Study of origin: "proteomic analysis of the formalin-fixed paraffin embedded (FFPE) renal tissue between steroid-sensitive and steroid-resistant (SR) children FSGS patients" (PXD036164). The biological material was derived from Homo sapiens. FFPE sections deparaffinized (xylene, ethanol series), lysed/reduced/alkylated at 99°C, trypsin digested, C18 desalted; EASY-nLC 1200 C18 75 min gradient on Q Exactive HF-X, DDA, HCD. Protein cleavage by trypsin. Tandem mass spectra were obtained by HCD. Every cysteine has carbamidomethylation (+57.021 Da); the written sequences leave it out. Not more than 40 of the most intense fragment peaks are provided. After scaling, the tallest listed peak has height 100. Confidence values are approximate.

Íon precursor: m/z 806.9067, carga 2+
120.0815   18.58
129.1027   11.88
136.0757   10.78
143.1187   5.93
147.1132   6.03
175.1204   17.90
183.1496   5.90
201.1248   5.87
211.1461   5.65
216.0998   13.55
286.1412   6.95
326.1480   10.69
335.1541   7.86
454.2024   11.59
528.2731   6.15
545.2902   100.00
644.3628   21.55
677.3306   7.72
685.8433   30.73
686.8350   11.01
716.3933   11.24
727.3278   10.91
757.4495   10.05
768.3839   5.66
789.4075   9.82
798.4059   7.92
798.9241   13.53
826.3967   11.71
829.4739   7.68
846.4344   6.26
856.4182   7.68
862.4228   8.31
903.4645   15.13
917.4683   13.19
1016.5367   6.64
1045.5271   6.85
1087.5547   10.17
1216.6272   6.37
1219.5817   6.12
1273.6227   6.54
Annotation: 175.1204 = y1; 335.1541 = y2; 545.2902 = y4; 644.3628 = y5; 757.4495 = y6; 917.4683 = y7; 1045.5271 = y8; 1273.6227 = y11; 685.8433 = y12++; 528.2731 = y4-NH3; 677.3306 = y12-NH3++; 798.4059 = prec-NH3++; 183.1496 = internal LP-CO; 211.1461 = internal LP; 326.1480 = internal PGGN
Rank 1: [Formyl]-TLPGGNQCIVPICR, probability 0.85; or something unlisted, probability 0.15
PTMs: formylation on the N-terminus
Molecular formula: C67H113N21O21S2
Calculated mass: 1611.7861 Da
Backbone bonds with an ion: 9 of 13
Neutral mass: 1611.799 Da
Order not fixed by the main ion series: T1-L2, G4-N6, P11-I12